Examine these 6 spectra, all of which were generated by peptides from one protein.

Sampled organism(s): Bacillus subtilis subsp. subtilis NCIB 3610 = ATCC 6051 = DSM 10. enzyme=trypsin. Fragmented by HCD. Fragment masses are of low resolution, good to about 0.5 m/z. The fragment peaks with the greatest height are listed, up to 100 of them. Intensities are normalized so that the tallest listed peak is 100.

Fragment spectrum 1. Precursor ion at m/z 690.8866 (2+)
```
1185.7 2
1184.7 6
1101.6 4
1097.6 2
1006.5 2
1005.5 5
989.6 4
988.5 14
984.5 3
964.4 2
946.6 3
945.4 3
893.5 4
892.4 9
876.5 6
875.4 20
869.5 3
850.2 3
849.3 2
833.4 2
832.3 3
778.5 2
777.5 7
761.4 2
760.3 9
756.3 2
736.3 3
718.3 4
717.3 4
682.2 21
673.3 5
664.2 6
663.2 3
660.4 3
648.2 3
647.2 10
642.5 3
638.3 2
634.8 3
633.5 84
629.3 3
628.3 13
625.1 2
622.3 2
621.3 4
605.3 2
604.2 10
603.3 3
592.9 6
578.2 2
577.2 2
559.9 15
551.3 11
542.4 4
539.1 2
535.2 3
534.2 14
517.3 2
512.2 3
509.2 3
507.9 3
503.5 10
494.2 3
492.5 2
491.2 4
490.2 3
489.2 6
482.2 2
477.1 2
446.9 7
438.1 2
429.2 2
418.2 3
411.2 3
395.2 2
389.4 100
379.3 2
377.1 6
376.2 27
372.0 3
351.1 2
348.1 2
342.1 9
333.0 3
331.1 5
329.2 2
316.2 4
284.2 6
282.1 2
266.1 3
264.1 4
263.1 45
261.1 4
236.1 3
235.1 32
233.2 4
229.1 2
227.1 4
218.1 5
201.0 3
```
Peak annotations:
y2	331.1
y3	494.2
y4	551.3
y6	777.5
y6^2+	389.4
y7	892.4
y8	1005.5
y8^2+	503.5
y9^2+	559.9
y10^2+	633.5
b2	263.1
b3	376.2
b4	489.2
b5	604.2
b6	717.3
y4-NH3	534.2
y5-NH3	647.2
y6-NH3	760.3
y7-NH3	875.4
y8-NH3	988.5
y9-NH3	1101.6
b8-H2O	869.5
a2	235.1
a3	348.1
b3 13C	377.1
y4-NH3 13C	535.2
b5 13C	605.3
y5-NH3 13C	648.2
y6-NH3 13C	761.4
y6 13C	778.5
y7-NH3 13C	876.5
y7 13C	893.5
y8-NH3 13C	989.6
y8 13C	1006.5
Sequence: DFLIDLIGYRR
Match probability: 99%

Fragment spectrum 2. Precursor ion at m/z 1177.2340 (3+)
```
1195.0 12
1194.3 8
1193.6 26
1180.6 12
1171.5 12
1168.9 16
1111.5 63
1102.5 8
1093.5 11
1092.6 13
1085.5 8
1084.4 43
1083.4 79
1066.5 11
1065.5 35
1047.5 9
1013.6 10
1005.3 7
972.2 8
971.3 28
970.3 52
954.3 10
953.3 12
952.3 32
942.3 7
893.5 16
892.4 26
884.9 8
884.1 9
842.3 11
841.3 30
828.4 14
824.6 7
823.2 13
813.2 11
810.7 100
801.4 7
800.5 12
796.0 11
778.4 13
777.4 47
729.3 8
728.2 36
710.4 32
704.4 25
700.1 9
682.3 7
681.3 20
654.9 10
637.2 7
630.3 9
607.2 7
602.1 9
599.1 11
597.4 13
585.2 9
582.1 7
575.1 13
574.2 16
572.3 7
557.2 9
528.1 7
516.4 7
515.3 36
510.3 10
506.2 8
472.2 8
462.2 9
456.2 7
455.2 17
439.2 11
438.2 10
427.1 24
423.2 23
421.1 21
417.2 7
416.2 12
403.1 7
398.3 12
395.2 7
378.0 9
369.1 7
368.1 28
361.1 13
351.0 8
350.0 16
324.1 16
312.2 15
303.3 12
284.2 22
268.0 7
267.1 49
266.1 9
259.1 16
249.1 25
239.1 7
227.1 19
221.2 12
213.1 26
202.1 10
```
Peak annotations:
y3	416.2
y4	515.3
y5	630.3
y6	777.4
y7	892.4
y9	1092.6
y10	1193.6
y10^2+	597.4
y15^2+	884.1
b2	267.1
b3	368.1
b4	439.2
b5	599.1
b6	728.2
b7	841.3
b8	970.3
b9	1083.4
b21^2+	1168.9
b2-H2O	249.1
b8-H2O	952.3
a2	239.1
a8	942.3
b4-H2O or b7^2+	421.1
b20^2+ or y20^2+	1111.5
b3 13C	369.1
y4 13C	516.4
b6 13C	729.3
y6 13C	778.4
b7 13C	842.3
y7 13C	893.5
b8-H2O 13C	953.3
b8 13C	971.3
b9 13C	1084.4
y9 13C	1093.5
Sequence: EHTAC[Carbamidomethyl]EIELPEPVSNGFPDVDTSIDFDVLRK
Match probability: 99%

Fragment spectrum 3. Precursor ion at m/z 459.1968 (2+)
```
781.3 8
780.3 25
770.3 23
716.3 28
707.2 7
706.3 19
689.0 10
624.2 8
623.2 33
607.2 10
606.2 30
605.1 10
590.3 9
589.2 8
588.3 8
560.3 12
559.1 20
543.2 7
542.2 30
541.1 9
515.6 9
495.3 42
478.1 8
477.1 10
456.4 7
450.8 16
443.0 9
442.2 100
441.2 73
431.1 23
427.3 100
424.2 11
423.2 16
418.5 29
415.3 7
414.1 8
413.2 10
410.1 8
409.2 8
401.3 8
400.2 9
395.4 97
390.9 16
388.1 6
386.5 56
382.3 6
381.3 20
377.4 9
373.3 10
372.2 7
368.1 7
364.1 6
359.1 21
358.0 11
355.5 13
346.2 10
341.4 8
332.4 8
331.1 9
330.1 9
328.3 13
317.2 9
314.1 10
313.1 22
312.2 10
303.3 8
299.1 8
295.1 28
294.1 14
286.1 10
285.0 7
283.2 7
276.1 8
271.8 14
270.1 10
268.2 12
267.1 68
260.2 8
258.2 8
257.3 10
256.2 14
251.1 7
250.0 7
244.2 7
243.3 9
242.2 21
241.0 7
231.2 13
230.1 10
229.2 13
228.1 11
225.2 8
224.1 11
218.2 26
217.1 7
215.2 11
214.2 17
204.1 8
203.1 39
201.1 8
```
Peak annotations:
y2	294.1
y3	381.3
y4	495.3
y5	623.2
y6	770.3
b2	295.1
b3	423.2
y3-NH3	364.1
a2	267.1
a3	395.4
b5-H2O or y5-NH3	606.2
y3 13C	382.3
Sequence: M[Oxidation]FQNSM[Oxidation]K
Match probability: 99%

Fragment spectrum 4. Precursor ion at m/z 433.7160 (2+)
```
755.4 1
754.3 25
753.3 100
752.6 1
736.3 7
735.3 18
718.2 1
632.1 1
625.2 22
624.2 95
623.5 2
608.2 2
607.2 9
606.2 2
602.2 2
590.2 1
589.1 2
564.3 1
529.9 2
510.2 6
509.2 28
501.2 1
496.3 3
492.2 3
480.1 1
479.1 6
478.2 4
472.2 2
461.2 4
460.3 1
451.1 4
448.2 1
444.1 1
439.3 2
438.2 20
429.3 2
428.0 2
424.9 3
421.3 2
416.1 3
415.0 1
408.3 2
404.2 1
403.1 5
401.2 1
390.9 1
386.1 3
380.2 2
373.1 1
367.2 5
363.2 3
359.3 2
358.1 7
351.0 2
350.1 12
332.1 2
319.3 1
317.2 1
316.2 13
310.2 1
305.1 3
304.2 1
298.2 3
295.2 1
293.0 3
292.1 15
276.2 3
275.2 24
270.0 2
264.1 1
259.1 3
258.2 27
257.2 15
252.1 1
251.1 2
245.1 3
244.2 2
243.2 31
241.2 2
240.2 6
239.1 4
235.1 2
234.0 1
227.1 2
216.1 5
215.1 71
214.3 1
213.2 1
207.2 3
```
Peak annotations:
y2	275.2
y3	438.2
y4	509.2
y5	624.2
y6	753.3
b2	243.2
b3	358.1
b4	429.3
y2-H2O	257.2
y2-NH3	258.2
y4-NH3	492.2
y5-NH3	607.2
y6-H2O	735.3
a2	215.1
b3 13C	359.3
y3 13C	439.3
y4 13C	510.2
y5-NH3 13C	608.2
y5 13C	625.2
y6 13C	754.3
Sequence: IEDAYQK
Match probability: 98%

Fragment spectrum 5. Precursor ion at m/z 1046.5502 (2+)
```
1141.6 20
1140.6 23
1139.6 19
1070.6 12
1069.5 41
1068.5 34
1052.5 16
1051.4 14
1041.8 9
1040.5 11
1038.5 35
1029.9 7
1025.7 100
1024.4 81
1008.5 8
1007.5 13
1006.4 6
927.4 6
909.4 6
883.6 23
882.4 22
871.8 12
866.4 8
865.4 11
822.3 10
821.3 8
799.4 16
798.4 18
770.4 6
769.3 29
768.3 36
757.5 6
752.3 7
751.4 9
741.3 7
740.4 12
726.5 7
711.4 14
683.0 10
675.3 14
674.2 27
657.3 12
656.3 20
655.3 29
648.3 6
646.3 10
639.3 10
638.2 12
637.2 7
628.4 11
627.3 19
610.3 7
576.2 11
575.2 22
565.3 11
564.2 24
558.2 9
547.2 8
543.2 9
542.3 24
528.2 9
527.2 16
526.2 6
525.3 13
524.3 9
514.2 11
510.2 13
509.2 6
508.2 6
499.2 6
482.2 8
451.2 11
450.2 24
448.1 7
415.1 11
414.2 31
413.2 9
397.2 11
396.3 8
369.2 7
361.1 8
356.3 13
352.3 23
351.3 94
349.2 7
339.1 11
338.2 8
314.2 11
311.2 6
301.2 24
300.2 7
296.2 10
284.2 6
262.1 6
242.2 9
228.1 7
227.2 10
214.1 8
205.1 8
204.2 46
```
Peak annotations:
y2	204.2
y3	351.3
y4	450.2
y5	564.2
y6	711.4
y7	798.4
y8	927.4
y9	1024.4
b2	242.2
b3	356.3
b4	413.2
b5	542.3
b6	655.3
b7	768.3
b8	882.4
b9	1068.5
y5-NH3	547.2
y8-H2O	909.4
y9-H2O	1006.4
b3-H2O	338.2
b3-NH3	339.1
b5-H2O	524.3
b5-NH3	525.3
b6-H2O	637.2
b6-NH3	638.2
b7-NH3	751.4
b8-NH3	865.4
a2	214.1
a5	514.2
a6	627.3
a7	740.4
parent-NH3^2+	1038.5
y3 13C	352.3
b5 13C	543.2
y5 13C	565.3
Sequence: KLNGELINWPESFNVFGK
Match probability: 99%

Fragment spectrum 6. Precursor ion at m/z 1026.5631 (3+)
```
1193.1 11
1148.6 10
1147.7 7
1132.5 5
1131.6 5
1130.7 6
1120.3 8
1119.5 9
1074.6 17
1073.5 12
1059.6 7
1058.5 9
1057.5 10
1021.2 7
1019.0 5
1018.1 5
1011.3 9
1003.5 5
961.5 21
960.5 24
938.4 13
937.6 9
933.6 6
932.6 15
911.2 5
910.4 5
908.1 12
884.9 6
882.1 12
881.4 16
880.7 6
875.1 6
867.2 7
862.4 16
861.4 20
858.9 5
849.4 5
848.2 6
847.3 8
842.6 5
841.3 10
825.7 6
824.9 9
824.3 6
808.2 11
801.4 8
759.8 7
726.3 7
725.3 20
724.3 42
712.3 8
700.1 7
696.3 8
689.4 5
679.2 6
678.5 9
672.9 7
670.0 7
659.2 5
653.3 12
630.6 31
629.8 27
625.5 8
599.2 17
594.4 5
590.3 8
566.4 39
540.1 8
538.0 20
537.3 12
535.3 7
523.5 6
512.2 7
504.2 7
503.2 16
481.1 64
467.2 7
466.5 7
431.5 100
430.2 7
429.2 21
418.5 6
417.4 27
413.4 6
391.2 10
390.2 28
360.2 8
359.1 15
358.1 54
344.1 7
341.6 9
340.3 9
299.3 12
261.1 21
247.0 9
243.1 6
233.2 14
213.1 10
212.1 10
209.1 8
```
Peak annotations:
y2	261.1
y3	358.1
y4	429.2
y5	566.4
y7	841.3
y9	1057.5
y11^2+	659.2
y15^2+	910.4
b6	653.3
b7	724.3
b8	861.4
b8^2+	431.5
b9	960.5
b9^2+	481.1
b10	1073.5
b10^2+	537.3
b11	1130.7
b12^2+	629.8
b13^2+	678.5
b14^2+	759.8
b15^2+	824.9
b16^2+	881.4
b17^2+	937.6
b18^2+	1011.3
b21^2+	1193.1
a5	512.2
y3 13C	359.1
y4 13C	430.2
b7 13C	725.3
b11 13C	1131.6
Sequence: GRLNVLAHVLGKPYEIIFSEFQHAPNK
Match probability: 99%

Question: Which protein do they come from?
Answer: 2-oxoglutarate dehydrogenase E1 component (odhA, P23129).

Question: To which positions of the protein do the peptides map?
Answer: MFQNSMK (1-7), GRLNVLAHVLGKPYEIIFSEFQHAPNK (250-276), DFLIDLIGYRR (452-462), IEDAYQK (518-524), EHTACEIELPEPVSNGFPDVDTSIDFDVLRK (530-560), KLNGELINWPESFNVFGK (560-577).

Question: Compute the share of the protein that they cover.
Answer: 100 of its 944 residues (11%).